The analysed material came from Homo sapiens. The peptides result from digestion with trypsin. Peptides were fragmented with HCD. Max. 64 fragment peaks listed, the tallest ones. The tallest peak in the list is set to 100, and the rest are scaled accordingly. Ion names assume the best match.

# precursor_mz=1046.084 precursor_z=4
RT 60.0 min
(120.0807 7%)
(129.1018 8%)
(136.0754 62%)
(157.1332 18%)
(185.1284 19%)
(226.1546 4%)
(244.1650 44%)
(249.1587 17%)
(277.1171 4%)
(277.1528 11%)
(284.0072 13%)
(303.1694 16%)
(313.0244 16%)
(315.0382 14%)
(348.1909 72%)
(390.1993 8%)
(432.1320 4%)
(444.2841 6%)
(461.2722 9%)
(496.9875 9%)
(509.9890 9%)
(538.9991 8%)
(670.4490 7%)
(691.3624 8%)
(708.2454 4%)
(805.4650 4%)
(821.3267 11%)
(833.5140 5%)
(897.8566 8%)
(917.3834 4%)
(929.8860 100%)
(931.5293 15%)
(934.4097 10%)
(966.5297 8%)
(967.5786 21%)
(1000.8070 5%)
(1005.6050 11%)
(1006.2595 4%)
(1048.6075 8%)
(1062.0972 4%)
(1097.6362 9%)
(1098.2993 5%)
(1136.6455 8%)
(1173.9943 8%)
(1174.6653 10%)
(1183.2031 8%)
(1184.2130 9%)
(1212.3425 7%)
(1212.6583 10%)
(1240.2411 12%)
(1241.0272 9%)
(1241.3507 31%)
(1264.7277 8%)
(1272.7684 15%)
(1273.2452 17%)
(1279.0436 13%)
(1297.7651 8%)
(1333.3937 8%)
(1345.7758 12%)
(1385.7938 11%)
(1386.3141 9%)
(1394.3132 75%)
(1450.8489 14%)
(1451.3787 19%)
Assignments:
ion	m/z
y2	244.17
y4	444.28
y6	670.45
y21++	1183.20
y24++	1345.78
y25++	1394.31
y25+++	929.89
y26++	1450.85
y26+++	967.58
y33+++	1241.03
b2	185.13
b3	348.19
b4	461.27
y1-H2O	129.10
y2-H2O	226.15
y25-NH3++	1385.79
a2	157.13
internal LY-CO	249.16
internal FE	277.12
internal LY	277.15
internal FEI	390.20
internal SDND	432.13
imm(F)	120.08
imm(Y)	136.08
Leading candidate: ALYLSDNDFEILPPDIGKLTKLQILSLRDNDLISLPK
Assignment confidence: probable
Mods: none
Calculated mass: 4180.3035 Da
Intensity explained: 58%
Backbone bonds with an ion: 10 of 36
From protein: Ras suppressor protein 1 (RSU1, Q15404)
Position in protein: 138-174
Species: Homo sapiens
Neutral mass: 4180.307 Da